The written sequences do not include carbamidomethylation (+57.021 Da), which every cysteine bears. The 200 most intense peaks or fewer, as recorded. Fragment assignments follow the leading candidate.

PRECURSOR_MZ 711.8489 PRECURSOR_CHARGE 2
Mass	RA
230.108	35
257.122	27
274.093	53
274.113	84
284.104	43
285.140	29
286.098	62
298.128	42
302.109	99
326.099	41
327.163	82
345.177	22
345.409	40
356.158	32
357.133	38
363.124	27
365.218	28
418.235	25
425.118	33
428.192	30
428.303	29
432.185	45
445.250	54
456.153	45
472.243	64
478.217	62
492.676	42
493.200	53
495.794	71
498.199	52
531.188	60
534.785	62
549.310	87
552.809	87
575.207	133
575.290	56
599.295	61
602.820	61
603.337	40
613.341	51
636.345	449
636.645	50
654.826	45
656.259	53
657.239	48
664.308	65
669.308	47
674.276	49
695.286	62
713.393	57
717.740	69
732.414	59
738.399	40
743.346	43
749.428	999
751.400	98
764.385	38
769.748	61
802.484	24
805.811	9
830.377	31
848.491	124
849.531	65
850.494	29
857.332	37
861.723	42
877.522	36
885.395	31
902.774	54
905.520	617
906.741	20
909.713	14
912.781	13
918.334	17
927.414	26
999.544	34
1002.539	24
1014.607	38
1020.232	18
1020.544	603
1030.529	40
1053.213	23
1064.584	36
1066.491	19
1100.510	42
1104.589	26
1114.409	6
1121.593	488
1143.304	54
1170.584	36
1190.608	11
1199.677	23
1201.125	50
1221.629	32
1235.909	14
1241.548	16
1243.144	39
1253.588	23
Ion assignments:
549.31 y4+
636.35 y5+
749.43 y6+
848.49 y7+
905.52 y8+
1020.54 y9+
1121.59 y10+
302.11 b2+
575.21 b5+
674.28 b6+
1002.54 y9-H2O+
284.10 b2-H2O+
656.26 b6-H2O+
Suggested sequence: DWTDGVLSNIFR
Posterior probability: 99%
PTMs: none; Monoisotopic mass: 1421.6939 Da; Error: -7.5 ppm; Explained intensity: 52%; Cleavages seen: 7 of 11; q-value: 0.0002; Protein's organism: Mus musculus; Stretches of unproven order: D1-W2, N9-R12

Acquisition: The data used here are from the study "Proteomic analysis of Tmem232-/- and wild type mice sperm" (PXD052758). Material from Mus musculus was analysed. Proteins were cut into peptides with trypsin. Mass spectrometer: timsTOF Pro. Fragment peaks have been charge-reduced to 1+ wherever their charge could be determined.